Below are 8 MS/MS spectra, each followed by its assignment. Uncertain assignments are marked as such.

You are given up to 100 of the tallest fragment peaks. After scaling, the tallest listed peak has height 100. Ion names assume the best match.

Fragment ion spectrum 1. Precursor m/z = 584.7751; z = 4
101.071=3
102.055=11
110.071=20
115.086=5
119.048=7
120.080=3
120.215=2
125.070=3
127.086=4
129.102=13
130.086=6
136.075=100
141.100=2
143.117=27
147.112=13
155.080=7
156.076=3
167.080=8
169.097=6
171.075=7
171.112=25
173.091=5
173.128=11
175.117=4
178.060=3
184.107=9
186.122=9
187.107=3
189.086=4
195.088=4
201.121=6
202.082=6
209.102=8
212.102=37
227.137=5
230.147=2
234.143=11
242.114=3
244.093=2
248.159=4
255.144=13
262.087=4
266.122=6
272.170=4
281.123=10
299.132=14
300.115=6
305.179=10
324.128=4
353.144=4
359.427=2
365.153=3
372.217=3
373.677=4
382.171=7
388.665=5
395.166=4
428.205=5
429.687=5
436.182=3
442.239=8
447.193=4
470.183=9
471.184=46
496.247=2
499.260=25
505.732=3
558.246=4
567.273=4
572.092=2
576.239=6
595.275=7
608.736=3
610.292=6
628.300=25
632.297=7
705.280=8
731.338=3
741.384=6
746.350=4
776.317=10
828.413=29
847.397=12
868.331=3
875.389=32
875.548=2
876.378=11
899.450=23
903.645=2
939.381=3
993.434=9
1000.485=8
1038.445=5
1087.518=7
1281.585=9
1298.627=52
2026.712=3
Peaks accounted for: E immonium = 102.055, H immonium = 110.071, y1-H2O+ = 129.102, y1-NH3+ = 130.086, Y immonium = 136.075, a2+ = 143.117, y1+ = 147.112, int(TA-H2O) = 155.080, int(ST-H2O) = 171.075, b2+ = 171.112, int(TA) = 173.091, int(SI-CO) = 173.128, int(PN-CO) = 184.107, int(ST) = 189.086, int(GH) = 195.088, int(SI) = 201.121, int(NS) = 202.082, int(HA) = 209.102, int(PN) = 212.102, y2+ = 234.143, int(NE) = 244.093, int(GHA) = 266.122, int(PNS-H2O) = 281.123, int(PNS) = 299.132, y3+ = 305.179, int(EGH) = 324.128, b6++ = 373.677, int(EGHA) = 395.166, b7-NH3++ = 429.687, y4+ = 442.239, y5+ = 499.260, int(PNSTAS) = 558.246, int(EK(+57.02)M(+15.99)N) = 576.239, y6-H2O+ = 610.292, y6+ = 628.300, b5+ = 632.297, y14++ = 731.338, y7+ = 741.384, b6+ = 746.350, y8+ = 828.413, b7+ = 875.389, y9+ = 899.450, y10+ = 1000.485, b8+ = 1038.445, y11+ = 1087.518, y13-NH3+ = 1281.585, y13+ = 1298.627
Best hit: VAEK(+57.02)M(+15.99)NEYPNSTASIEGHASK (70%)
Neutral mass: 2335.071 Da

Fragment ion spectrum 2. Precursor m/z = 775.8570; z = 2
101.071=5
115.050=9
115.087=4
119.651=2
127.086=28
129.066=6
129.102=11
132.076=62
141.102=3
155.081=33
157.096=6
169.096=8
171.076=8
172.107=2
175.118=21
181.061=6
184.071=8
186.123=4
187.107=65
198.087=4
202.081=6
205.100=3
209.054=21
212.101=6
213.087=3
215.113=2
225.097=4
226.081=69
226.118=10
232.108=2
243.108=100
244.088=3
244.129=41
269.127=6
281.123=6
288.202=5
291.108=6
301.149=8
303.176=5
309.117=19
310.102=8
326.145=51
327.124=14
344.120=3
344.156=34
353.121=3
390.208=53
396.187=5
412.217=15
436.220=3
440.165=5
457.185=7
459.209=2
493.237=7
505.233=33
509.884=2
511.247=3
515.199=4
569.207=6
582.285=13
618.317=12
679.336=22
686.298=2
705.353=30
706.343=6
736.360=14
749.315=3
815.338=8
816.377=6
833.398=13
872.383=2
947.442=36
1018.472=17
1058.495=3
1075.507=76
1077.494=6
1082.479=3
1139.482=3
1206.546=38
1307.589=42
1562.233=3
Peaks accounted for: Q immonium = 101.071, int(GA) = 129.066, y1+ = 175.118, a2+ = 215.113, b2-H2O+ = 225.097, b2-NH3+ = 226.081, b2+ = 243.108, y2+ = 303.176, b3-H2O+ = 326.145, b3-NH3+ = 327.124, b3+ = 344.156, y3+ = 390.208, b4-H2O+ = 457.185, y4+ = 505.233, y5+ = 618.317, y6+ = 705.353, y7-NH3+ = 816.377, y7+ = 833.398, y8+ = 947.442, y9+ = 1018.472, y10+ = 1075.507, y11+ = 1206.546, y12+ = 1307.589
Best hit: NQTMGANQSIDSQR with an M+1 precursor (99%)
Monoisotopic mass: 1548.6951 Da; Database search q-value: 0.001; Neutral mass: 1549.699 Da (M+1 peak)

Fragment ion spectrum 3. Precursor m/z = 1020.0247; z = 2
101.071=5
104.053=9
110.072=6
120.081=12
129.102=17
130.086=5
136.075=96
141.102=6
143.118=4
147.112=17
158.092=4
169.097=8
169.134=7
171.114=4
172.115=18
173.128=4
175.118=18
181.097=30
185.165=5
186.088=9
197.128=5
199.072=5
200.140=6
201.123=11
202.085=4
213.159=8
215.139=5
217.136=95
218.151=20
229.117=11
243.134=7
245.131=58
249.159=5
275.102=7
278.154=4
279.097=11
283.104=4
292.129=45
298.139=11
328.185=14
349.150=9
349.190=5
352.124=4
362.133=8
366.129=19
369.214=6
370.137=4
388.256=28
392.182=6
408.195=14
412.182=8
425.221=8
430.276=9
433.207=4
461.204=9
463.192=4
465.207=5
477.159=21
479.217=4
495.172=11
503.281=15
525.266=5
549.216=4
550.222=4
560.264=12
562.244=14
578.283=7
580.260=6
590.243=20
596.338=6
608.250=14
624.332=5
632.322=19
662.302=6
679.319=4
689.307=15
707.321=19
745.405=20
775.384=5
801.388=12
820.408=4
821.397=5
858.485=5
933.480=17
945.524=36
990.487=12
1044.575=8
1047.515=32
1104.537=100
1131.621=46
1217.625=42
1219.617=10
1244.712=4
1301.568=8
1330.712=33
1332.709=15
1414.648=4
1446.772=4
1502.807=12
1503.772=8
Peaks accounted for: Y immonium = 136.075, y1-NH3+ = 158.092, y1+ = 175.118, b2-H2O+ = 199.072, int(DLV) = 328.185, b3-H2O+ = 362.133, int(SYD) = 366.129, int(YDL) = 392.182, y4+ = 430.276, b4-H2O+ = 477.159, b4+ = 495.172, a5+ = 580.260, b5-H2O+ = 590.243, b5+ = 608.250, b6-H2O+ = 689.307, b6+ = 707.321, b7+ = 820.408, b8+ = 933.480, y10+ = 990.487, b10+ = 1047.515, b11+ = 1104.537, y13+ = 1217.625, y14+ = 1330.712
Best hit: ESYDLVIIGGGPGGYEAAIR with an M+2 precursor (90%)
Monoisotopic mass: 2036.0215 Da; Neutral mass: 2038.035 Da (M+2 peak)
Looks chimeric with: MIYQGNSISVSLLEDGIAK (2+), giving y1+ = 147.112, b2+ = 245.131, y4+ = 388.256, b3+ = 408.195, y5+ = 503.281, y6+ = 632.322, y7+ = 745.405, y8+ = 858.485, y9+ = 945.524, y11+ = 1131.621, y12+ = 1244.712, y15+ = 1502.807

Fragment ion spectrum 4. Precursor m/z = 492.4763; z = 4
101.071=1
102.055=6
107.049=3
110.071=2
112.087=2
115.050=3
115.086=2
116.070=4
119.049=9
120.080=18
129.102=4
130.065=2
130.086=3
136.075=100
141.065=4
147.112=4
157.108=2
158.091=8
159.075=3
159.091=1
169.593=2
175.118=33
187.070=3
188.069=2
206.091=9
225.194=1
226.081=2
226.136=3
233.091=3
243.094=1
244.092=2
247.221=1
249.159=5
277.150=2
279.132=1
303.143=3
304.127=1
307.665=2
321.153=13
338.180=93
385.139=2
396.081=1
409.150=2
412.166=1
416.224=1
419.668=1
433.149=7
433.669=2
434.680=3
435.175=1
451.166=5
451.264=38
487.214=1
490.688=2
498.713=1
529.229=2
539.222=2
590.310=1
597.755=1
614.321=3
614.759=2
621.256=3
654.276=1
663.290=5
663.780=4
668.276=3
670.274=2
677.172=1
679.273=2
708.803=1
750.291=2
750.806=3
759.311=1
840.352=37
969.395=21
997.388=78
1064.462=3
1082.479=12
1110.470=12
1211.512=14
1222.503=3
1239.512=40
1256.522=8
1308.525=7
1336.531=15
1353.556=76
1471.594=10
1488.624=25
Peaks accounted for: E immonium = 102.055, R-NH3 immonium = 112.087, b2+ = 115.050, Y immonium = 136.075, y1-H2O+ = 157.108, y1-NH3+ = 158.091, y2++ = 169.593, y1+ = 175.118, int(EN-H2O) = 226.081, y3++ = 226.136, int(EN) = 244.092, y4++ = 307.665, y2-NH3+ = 321.153, y2+ = 338.180, b4+ = 396.081, y3+ = 451.264, y4+ = 614.321, a9+ = 969.395, b9+ = 997.388, a10+ = 1082.479, b10+ = 1110.470, a11+ = 1211.512, b11+ = 1239.512, b12-NH3+ = 1336.531, b12+ = 1353.556
Best hit: GGENIYPVEIENYLYR and a calcium ion in place of two protons (+37.947 Da), position not fixed by the fragments (90%)
Neutral mass: 1965.876 Da

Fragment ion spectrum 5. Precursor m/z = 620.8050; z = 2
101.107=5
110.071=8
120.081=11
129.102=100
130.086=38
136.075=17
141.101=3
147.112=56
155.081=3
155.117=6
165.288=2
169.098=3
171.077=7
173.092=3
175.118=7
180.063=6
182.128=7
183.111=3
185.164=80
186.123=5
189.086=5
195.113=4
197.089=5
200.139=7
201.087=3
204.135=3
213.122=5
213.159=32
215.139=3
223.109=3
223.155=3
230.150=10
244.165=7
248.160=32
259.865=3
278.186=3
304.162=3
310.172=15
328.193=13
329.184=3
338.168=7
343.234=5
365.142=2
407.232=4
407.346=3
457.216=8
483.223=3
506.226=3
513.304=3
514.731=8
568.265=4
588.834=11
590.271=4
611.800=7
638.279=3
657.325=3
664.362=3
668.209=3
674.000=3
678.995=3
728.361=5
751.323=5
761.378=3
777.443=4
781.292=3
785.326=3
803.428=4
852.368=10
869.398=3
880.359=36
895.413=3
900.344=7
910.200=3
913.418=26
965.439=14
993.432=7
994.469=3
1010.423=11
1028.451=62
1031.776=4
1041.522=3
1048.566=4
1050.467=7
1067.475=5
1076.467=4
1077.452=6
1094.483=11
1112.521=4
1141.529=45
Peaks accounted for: K immonium = 101.107, y1-H2O+ = 129.102, y1-NH3+ = 130.086, y1+ = 147.112, a2+ = 185.164, b2+ = 213.159, int(IT) = 215.139, y2-H2O+ = 230.150, y2+ = 248.160, b3-H2O+ = 310.172, b3+ = 328.193, y3-H2O+ = 343.234, y8++ = 457.216, y9++ = 514.731, p-H2O++ = 611.800, b7+ = 751.323, a8+ = 852.368, b8+ = 880.359, y8-H2O+ = 895.413, y8+ = 913.418, b9+ = 993.432, y9-H2O+ = 1010.423, y9+ = 1028.451, b10-H2O+ = 1076.467, b10-NH3+ = 1077.452, b10+ = 1094.483, y10+ = 1141.529
Best hit: VLDTNGEEITK, carrying a sodium ion in place of a proton (+21.982 Da) at an undetermined site (90%)
Neutral mass: 1239.595 Da

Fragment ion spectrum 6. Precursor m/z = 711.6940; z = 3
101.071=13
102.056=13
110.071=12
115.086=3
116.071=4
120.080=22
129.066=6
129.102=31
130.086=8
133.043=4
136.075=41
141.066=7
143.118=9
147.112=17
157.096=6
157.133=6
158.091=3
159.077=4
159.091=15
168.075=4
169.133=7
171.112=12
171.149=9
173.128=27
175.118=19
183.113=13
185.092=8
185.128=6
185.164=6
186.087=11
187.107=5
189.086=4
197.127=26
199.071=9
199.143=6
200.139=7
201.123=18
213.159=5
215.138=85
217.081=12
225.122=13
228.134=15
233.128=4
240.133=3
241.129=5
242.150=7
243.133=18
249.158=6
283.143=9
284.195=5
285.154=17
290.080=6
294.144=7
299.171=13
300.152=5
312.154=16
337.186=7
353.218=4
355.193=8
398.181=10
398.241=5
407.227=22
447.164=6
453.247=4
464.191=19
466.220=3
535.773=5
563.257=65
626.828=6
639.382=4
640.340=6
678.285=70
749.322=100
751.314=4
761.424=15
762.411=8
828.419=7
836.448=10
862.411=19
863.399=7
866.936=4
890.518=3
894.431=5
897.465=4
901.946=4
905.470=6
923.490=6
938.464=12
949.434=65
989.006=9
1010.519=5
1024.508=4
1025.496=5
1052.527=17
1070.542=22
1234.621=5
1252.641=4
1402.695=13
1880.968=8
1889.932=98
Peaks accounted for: a1+ = 102.056, C(cam) immonium = 133.043, int(SA-H2O) = 141.066, int(LA-CO) = 157.133, y1-NH3+ = 158.091, int(SA) = 159.077, int(PV-CO) = 169.133, int(LS-CO) = 173.128, y1+ = 175.118, int(LS-H2O) = 183.113, int(LA) = 185.128, int(VS) = 187.107, int(SE-CO) = 189.086, int(PV) = 197.127, int(SE-H2O) = 199.071, int(LS) = 201.123, a2+ = 215.138, int(SE) = 217.081, b2-H2O+ = 225.122, b2+ = 243.133, int(C(+57.02)E) = 290.080, int(LAD) = 300.152, b3-H2O+ = 312.154, y3-NH3+ = 447.164, y3+ = 464.191, y8-H2O++ = 466.220, b10++ = 535.773, y4+ = 563.257, b12-H2O++ = 626.828, b6-H2O+ = 640.340, y5+ = 678.285, y6+ = 749.322, y7+ = 862.411, y16++ = 901.946, b9-H2O+ = 923.490, y8+ = 949.434, b10-H2O+ = 1052.527, b10+ = 1070.542, b12-H2O+ = 1252.641, y17+ = 1889.932
Best hit: ELSATRPVSEISLADVC(+57.02)ER with an M+1 precursor (99%)
Monoisotopic mass: 2131.0579 Da; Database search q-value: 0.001; Neutral mass: 2132.060 Da (M+1 peak)

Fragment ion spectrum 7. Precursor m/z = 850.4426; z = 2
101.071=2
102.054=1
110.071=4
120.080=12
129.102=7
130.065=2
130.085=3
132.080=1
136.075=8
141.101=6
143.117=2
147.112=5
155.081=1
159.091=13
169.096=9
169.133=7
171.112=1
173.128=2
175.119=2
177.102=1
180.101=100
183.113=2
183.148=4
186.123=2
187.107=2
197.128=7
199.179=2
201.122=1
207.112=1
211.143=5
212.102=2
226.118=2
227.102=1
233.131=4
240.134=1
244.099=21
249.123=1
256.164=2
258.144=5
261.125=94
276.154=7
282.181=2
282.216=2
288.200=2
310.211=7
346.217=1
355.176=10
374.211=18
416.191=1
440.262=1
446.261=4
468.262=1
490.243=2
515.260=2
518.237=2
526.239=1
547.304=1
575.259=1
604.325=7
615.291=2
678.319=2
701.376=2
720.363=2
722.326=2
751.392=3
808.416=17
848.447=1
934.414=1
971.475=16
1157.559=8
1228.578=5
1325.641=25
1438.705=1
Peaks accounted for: E immonium = 102.054, F immonium = 120.080, y1-H2O+ = 129.102, y1-NH3+ = 130.085, Y immonium = 136.075, int(PA-CO) = 141.101, int(AV-CO) = 143.117, y1+ = 147.112, W immonium = 159.091, int(PA) = 169.096, int(AV) = 171.112, int(LP-CO) = 183.148, b2-CH4SO+ = 197.128, int(LP) = 211.143, a2+ = 233.131, y2-H2O+ = 258.144, b2+ = 261.125, y2+ = 276.154, int(LPA) = 282.181, b3-CH4SO+ = 310.211, a3+ = 346.217, int(PAW) = 355.176, b3+ = 374.211, y4+ = 446.261, int(LPAW) = 468.262, int(PAWY) = 518.237, y5+ = 547.304, int(PAWYG) = 575.259, y6+ = 604.325, int(PAWYGF) = 722.326, y7+ = 751.392, y8+ = 808.416, y9+ = 971.475, y10+ = 1157.559, y11+ = 1228.578, y12+ = 1325.641, y13+ = 1438.705
Best hit: LM(+15.99)LPAWYGFGTAVEK with an M+1 precursor (90%)
Monoisotopic mass: 1697.8487 Da; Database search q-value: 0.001; Neutral mass: 1698.871 Da (M+1 peak)

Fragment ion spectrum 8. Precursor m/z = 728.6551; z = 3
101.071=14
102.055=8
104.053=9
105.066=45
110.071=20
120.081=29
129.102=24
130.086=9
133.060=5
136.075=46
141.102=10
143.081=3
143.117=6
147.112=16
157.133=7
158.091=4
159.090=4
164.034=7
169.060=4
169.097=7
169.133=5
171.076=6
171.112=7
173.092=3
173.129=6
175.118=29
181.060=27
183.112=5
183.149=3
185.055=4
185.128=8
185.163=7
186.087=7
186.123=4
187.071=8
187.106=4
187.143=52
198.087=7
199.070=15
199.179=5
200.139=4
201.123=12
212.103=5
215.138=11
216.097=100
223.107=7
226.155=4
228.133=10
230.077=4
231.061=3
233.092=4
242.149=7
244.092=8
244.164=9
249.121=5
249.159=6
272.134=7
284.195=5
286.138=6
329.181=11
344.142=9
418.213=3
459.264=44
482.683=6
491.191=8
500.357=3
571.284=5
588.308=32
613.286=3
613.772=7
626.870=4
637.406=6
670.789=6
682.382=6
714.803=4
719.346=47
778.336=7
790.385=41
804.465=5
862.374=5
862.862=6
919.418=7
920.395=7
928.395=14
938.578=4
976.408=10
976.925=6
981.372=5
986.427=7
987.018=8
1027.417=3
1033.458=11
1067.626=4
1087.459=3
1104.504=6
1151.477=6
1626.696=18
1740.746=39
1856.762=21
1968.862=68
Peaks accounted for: Q immonium = 101.071, E immonium = 102.055, M immonium = 104.053, int(VA-CO) = 143.117, y1-NH3+ = 158.091, int(EG-H2O) = 169.060, int(VA) = 171.112, y1+ = 175.118, int(NA) = 186.087, int(EG) = 187.071, b2-H2O+ = 198.087, b2-NH3+ = 199.070, int(IN-CO) = 200.139, b2+ = 216.097, int(IN) = 228.133, int(DN) = 230.077, int(QL) = 242.149, int(NE) = 244.092, y2-NH3+ = 272.134, y5-NH3++ = 286.138, b3+ = 329.181, y4+ = 459.264, y5-NH3+ = 571.284, y5+ = 588.308, y12++ = 670.789, y6+ = 719.346, y14++ = 778.336, y7+ = 790.385, y16-NH3++ = 862.374, y8+ = 919.418, y17++ = 928.395, y18-NH3++ = 976.408, b9+ = 981.372, y9+ = 1033.458, y10-NH3+ = 1087.459, y10+ = 1104.504, b11+ = 1151.477, y15+ = 1626.696, y16+ = 1740.746, y18+ = 1968.862
Best hit: SQLDNAQSDVANEAMEGINR with a sodium ion in place of a proton (+21.982 Da); the site is not settled (90%)
Neutral mass: 2182.943 Da

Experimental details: Enzyme used for proteolysis: trypsin. The mass spectrometer used for acquisition was Q Exactive. Fragment peaks have been charge-reduced to 1+ wherever their charge could be determined.